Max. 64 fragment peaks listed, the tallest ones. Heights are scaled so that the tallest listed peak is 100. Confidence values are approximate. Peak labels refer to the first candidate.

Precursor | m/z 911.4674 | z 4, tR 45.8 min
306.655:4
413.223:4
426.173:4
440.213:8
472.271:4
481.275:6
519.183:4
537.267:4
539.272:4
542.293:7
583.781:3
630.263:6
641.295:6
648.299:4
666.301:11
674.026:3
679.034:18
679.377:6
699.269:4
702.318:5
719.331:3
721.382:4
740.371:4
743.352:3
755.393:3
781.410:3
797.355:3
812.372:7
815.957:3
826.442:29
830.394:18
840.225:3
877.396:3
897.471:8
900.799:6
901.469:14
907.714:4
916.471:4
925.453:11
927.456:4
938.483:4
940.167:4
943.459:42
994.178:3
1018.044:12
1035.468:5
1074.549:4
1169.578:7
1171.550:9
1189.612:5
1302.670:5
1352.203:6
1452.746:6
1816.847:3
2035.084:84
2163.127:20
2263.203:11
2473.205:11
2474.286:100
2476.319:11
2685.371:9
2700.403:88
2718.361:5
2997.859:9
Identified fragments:
y13^2: 721.382
y20: 2035.084
y20^2: 1018.044
y20^3: 679.034
y22 +VE: 2263.203
y24 +PN: 2474.286
y26 +PE: 2700.403
y26^3: 900.799
y27^3 +I: 938.483
b5: 542.293
b6 +C[Carbamidomethyl]: 702.318
b7 +Q: 830.394
b8 +I: 943.459
b10 +PE: 1169.578
b7-H2O: 812.372
b8-H2O: 925.453
b26-NH3: 2685.371
internal EPNV: 440.213
internal PAAAAV: 481.275
internal PEPNV: 537.267
Likeliest peptide: TVINNC[Carbamidomethyl]QIPEPNVEPAAAAVIINSDADLDKSVHK
Match probability: 60%
Measured neutral mass: 3641.840 Da

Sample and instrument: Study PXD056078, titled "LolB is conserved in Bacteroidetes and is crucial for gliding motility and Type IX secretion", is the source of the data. This sample is of Flavobacterium johnsoniae origin. Enzyme: trypsin. Run on timsTOF Pro.